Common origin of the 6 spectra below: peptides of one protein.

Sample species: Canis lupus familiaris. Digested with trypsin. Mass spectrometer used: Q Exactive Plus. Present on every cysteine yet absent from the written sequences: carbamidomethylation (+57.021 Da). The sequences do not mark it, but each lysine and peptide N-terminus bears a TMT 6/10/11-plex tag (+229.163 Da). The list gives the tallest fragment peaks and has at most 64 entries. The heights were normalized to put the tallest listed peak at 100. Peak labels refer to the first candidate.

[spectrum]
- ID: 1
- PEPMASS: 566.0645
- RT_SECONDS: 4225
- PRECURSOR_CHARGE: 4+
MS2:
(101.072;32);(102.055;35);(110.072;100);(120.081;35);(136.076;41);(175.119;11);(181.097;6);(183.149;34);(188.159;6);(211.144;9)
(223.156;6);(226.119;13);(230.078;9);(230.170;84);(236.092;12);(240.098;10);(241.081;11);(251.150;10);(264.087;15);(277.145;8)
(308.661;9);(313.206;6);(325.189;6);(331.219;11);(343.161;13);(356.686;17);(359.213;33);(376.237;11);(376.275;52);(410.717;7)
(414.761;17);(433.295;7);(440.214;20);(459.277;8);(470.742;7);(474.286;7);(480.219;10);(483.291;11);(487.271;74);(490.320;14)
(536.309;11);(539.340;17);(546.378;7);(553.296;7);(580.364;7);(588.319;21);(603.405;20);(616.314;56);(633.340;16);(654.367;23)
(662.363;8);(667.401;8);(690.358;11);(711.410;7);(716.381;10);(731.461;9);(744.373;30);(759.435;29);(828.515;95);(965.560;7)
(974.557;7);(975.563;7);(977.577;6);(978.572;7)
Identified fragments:
- 376.28: y1 +K
- 490.32: y2 +N
- 603.41: y3 +L
- 731.46: y4 +Q
- 828.52: y5 +P
- 414.76: y5^2
- 483.29: y6^2 +H
- 654.37: y9^2 +NDL
- 759.44: y11^2 +PI
- 359.21: b1 +E
- 487.27: b2 +Q
- 616.31: b3 +E
- 744.37: b4 +Q
- 331.22: a1
- 459.28: a2
- 588.32: a3
- 716.38: a4
- 183.15: int. PI-28
- 211.14: int. PI
- 223.16: int. LH-28
- 226.12: int. QP
- 230.08: int. ND
- 251.15: int. LH
- 325.19: int. PIN
- 343.16: int. IND
- 440.21: int. PIND
- 480.22: int. NDLH
- 553.30: int. PINDL
- 690.36: int. PINDLH
- 101.07: Q immonium
- 102.06: E immonium
- 110.07: H immonium
- 230.17: tag ion
Ranked matches: {"EQEQPINDLHPQLNK": 0.99}

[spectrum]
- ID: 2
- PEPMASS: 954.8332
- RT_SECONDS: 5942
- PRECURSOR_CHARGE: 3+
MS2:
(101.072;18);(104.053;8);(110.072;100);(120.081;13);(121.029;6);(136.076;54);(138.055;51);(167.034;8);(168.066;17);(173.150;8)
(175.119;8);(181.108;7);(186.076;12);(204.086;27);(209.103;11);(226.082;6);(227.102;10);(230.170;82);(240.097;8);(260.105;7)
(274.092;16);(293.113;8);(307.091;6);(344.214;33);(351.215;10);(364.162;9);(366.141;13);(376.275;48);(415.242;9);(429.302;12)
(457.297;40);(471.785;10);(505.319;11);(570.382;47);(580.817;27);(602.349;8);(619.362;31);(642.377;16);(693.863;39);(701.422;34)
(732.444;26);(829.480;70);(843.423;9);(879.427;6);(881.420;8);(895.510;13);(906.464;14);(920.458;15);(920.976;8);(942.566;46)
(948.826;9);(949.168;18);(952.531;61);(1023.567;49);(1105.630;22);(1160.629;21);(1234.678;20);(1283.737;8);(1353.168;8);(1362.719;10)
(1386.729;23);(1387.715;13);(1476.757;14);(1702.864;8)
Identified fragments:
- 376.28: y1 +K
- 505.32: y2 +E
- 619.36: y3 +N
- 732.44: y4 +L
- 895.51: y5 +Y
- 952.53: y6 +G
- 1023.57: y7 +A
- 1160.63: y8 +H
- 580.82: y8^2
- 1386.73: y10 +PE
- 693.86: y10^2
- 344.21: b1 +N
- 457.30: b2 +I
- 570.38: b3 +L
- 701.42: b4 +M
- 829.48: b5 +Q
- 942.57: b6 +L
- 1105.63: b7 +Y
- 1234.68: b8 +E
- 1362.72: b9 +Q
- 1702.86: b12 +NPE
- 920.46: b13^2 +H
- 429.30: a2
- 948.83: precursor-18^3
- 949.17: precursor-17^3
- 181.11: int. HA-28
- 209.10: int. HA
- 227.10: int. PE
- 260.11: int. MQ
- 293.11: int. YE
- 364.16: int. PEH
- 101.07: Q immonium
- 104.05: M immonium
- 110.07: H immonium
- 136.08: Y immonium
- 230.17: tag ion
Ranked matches: {"NILMQLYEQNPEHAGYLNEK": 0.99}

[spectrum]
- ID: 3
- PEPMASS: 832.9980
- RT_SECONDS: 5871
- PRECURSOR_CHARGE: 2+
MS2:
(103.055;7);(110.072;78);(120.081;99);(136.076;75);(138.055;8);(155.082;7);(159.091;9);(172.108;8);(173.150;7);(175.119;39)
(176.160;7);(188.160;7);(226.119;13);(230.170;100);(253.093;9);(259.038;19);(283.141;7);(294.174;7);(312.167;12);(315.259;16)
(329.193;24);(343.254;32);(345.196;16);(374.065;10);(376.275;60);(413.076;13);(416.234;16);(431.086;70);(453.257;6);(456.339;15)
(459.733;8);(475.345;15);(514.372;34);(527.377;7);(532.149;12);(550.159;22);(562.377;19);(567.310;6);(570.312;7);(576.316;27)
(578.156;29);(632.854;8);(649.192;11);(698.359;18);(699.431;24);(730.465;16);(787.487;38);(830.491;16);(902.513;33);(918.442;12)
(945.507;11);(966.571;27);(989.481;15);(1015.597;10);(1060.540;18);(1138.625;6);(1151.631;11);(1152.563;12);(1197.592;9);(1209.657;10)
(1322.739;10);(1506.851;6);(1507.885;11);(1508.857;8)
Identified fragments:
- 175.12: y1 +R
- 514.37: y4 +LLL
- 966.57: y8
- 1138.63: y10 +GD
- 1209.66: y11 +A
- 1322.74: y12 +L
- 343.25: b1 +L
- 456.34: b2 +L
- 527.38: b3 +A
- 699.43: b5 +GD
- 1151.63: b9
- 576.32: b9^2
- 632.85: b10^2 +L
- 453.26: b7-18^2
- 567.31: b9-18^2
- 315.26: a1
- 110.07: H immonium
- 230.17: tag ion
Ranked matches: {"LLAGDHSIDLLLR": 0.99}

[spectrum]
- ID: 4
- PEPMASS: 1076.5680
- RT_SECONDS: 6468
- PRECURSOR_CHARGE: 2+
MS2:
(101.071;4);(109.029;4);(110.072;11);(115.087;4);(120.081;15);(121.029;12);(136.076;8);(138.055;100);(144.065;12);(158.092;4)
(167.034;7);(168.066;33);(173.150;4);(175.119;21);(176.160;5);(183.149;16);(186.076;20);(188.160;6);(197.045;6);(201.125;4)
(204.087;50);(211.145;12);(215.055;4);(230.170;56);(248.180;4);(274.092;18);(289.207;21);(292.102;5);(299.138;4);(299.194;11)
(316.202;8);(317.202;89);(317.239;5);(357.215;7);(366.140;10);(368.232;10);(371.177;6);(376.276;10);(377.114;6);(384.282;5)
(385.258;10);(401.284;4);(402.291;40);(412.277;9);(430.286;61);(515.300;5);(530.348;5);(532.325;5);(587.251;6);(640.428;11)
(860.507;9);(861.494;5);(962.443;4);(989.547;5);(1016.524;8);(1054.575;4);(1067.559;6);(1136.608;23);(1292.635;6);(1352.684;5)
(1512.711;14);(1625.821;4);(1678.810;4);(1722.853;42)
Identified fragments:
- 175.12: y1 +R
- 385.26: y3 +PL
- 532.33: y4 +F
- 860.51: y7 +VTQ
- 989.55: y8 +E
- 1136.61: y9 +F
- 1352.68: y11 +TD
- 1512.71: y12 +C
- 1625.82: y13 +I
- 1722.85: y14 +P
- 317.20: b1 +S
- 430.29: b2 +I
- 640.43: b4 +PI
- 1016.52: b7 +CTD
- 1292.64: b9 +FE
- 158.09: y1-17
- 368.23: y3-17
- 515.30: y4-17
- 412.28: b2-18
- 289.21: a1
- 402.29: a2
- 1067.56: precursor-18^2
- 183.15: int. IP-28
- 201.13: int. VT
- 211.15: int. IP
- 371.18: int. PIC
- 377.11: int. CTD
- 587.25: int. PICTD
- 101.07: Q immonium
- 120.08: F immonium
- 230.17: tag ion
Ranked matches: {"SIPICTDFEVTQFPLR": 0.99}

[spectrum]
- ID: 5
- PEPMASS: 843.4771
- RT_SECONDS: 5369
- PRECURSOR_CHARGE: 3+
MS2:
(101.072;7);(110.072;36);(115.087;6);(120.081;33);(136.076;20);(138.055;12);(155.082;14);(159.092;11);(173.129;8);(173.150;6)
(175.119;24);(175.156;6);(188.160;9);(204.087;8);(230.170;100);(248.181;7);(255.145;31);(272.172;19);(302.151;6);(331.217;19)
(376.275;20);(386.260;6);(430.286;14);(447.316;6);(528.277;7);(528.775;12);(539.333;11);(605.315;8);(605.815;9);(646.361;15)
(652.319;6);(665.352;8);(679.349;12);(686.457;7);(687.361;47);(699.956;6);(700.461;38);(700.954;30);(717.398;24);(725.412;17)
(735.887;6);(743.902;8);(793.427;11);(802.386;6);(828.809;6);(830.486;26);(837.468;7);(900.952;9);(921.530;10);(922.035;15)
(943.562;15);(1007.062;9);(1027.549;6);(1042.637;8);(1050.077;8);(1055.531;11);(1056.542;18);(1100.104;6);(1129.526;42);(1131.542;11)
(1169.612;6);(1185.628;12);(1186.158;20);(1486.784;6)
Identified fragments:
- 175.12: y1 +R
- 272.17: y2 +P
- 687.36: y6
- 802.39: y7 +D
- 1129.53: y10 +PTE
- 1486.78: y11 +K
- 743.90: y11^2
- 793.43: y12^2 +V
- 1050.08: y17^2
- 331.22: b1 +T
- 430.29: b2 +V
- 646.36: b4 +SE
- 717.40: b5 +A
- 830.49: b6 +L
- 943.56: b7 +L
- 1042.64: b8 +V
- 700.46: b9^2 +K
- 921.53: b13^2
- 1007.06: b15^2 +GN
- 255.15: y2-17
- 837.47: precursor-18^3
- 230.17: tag ion
- 922.04: b13^2+i
Ranked matches: {"TVSEALLVKPTEDGNIMPR": 0.99}

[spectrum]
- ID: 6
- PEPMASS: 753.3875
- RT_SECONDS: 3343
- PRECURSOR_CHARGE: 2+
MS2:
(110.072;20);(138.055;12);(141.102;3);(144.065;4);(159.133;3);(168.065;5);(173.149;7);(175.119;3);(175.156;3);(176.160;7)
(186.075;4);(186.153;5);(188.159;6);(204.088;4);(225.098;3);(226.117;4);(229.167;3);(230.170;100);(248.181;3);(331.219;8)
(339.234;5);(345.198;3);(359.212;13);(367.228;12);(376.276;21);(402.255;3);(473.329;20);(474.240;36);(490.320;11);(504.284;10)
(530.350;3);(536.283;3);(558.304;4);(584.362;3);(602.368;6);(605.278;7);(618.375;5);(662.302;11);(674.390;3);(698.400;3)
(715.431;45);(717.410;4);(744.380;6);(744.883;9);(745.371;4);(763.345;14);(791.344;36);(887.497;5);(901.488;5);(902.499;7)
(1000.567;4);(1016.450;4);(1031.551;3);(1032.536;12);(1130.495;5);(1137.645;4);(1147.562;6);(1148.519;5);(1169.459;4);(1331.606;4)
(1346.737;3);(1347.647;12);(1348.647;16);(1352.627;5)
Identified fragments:
- 376.28: y1 +K
- 490.32: y2 +N
- 618.38: y3 +Q
- 715.43: y4 +P
- 901.49: y6 +GE
- 1032.54: y7 +M
- 1147.56: y8 +D
- 359.21: b1 +E
- 474.24: b2 +D
- 605.28: b3 +M
- 662.30: b4 +G
- 791.34: b5 +E
- 1016.45: b7 +PQ
- 1130.50: b8 +N
- 698.40: y4-17
- 331.22: a1
- 763.35: a5
- 744.38: precursor-18^2
- 230.17: tag ion
- 744.88: precursor-18^2+i
Ranked matches: {"EDMGEPQNK": 0.99}

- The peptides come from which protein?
  SPARC (SPARCL1, A0A8P0PH25).

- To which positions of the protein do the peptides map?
  EDMGEPQNK (148-156), EQEQPINDLHPQLNK (187-201), TVSEALLVKPTEDGNIMPR (338-356), SIPICTDFEVTQFPLR (529-544), NILMQLYEQNPEHAGYLNEK (551-570), LLAGDHSIDLLLR (585-597).

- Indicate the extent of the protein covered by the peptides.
  Residues covered: 92; residues in the protein: 682; coverage: 13%.